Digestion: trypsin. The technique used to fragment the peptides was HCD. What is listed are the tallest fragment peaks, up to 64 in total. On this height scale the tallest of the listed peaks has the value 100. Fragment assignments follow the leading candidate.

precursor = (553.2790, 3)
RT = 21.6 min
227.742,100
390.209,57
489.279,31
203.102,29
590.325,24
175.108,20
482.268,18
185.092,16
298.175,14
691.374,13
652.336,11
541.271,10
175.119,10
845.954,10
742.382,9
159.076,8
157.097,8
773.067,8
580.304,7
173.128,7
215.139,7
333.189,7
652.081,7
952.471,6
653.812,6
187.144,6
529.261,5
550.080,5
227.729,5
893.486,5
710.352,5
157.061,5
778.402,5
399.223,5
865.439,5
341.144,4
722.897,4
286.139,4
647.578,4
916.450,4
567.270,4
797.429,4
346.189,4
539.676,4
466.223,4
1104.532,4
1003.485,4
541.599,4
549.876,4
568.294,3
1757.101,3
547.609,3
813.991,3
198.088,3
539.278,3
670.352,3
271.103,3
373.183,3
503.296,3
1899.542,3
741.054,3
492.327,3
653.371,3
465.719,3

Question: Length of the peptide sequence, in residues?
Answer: Its length is 17 residues.

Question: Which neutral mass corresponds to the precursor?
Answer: 1656.815 Da [(m/z − 1.00728) × 3].

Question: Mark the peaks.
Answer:
175.119  y1 +R
333.189  y3 +SA
390.209  y4 +G
489.279  y5 +V
590.325  y6 +T
691.374  y7 +T
346.189  y7^2
778.402  y8 +S
865.439  y9 +S
952.471  y10 +S
203.102  b2 +TT
373.183  y4-NH3
185.092  b2-H2O
298.175  b3-H2O
399.223  b4-H2O
175.108  a2
547.609  prec-NH3^3
157.097  internal VG
159.076  internal SA
187.144  internal TI-CO
215.139  internal TI

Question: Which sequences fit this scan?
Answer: TTITTTSSSSTTVGSAR - very strong, 99%

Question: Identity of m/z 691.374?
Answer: m/z 691.374 is due to y7, that is, the last 7 residues (TTVGSAR), charge 1+.

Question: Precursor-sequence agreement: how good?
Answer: The error is -0.9 ppm, given a calculated m/z of 553.2795.

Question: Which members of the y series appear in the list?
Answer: y1, y3, y4, y5, y6, y7, y8, y9 and y10.

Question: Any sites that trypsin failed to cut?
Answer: No missed sites.